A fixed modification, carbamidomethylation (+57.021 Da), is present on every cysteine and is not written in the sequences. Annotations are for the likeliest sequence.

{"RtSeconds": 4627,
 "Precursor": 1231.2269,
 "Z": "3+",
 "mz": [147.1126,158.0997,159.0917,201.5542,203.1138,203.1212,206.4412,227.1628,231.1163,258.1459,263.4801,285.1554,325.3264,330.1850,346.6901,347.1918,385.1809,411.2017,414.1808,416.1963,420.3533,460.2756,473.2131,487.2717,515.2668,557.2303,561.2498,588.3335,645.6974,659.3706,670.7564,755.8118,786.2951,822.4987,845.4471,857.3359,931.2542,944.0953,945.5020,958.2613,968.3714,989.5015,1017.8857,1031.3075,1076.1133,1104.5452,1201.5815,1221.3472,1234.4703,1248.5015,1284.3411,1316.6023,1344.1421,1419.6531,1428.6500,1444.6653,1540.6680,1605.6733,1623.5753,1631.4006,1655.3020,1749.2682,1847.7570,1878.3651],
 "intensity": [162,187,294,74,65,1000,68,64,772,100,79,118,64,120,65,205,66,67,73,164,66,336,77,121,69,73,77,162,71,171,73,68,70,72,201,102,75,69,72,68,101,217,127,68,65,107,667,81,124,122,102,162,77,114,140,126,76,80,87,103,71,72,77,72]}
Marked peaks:
147.1126	y1
347.1918	y3
460.2756	y4
588.3335	y5
659.3706	y6
845.4471	y7
989.5015	y9
1201.5815	y11
1316.6023	y12
1444.6653	y13
231.1163	b2
330.1850	b3
515.2668	b6
258.1459	y2-H2O
203.1212	a2
487.2717	a6
285.1554	internal VGGA
473.2131	internal SWAQ
159.0917	imm(W)
Call: MVVGGAQAGDAGTYHCTAAEWIQDPDGSWAQIAEK picked at isotope +1 - probable
Modifications: only the fixed ones; Elemental formula: C159H236N44O54S2; Theoretical neutral mass: 3689.6515 Da; Matched intensity: 57%; Cleavages seen: 13 of 34; Protein match: Immunoglobulin superfamily member 8 (IGSF8, Q969P0); Species: Homo sapiens; Measured neutral mass: 3690.659 Da (M+1 peak)

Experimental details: In terms of species, the sample is from Homo sapiens. Experimental condition: clinical group: histologically normal; time: adult; material: frontal cortex; extract: SDS-PAGE gel protein fractionation; method: gel fractionation, LTQ Orbitrap Elite; fraction: 11. Proteins were digested with trypsin. Fragmentation was done with HCD.